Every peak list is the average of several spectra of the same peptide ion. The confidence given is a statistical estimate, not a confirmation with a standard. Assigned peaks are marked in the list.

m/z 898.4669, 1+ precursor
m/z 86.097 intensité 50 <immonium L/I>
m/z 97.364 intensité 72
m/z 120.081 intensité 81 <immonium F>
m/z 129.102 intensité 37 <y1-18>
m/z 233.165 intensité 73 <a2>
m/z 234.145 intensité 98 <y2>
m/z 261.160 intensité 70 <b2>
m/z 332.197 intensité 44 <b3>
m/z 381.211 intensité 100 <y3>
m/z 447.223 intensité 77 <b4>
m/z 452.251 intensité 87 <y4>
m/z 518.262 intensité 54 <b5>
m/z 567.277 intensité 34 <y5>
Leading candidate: LFADAFSK
Match confidence: confident
Monoisotopic mass: 897.4596 Da
Share of listed intensity explained: 92%
Bond coverage: 5 of 7
Protein's organism: Escherichia coli

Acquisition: Derived from Escherichia coli. Fragmentation used: HCD.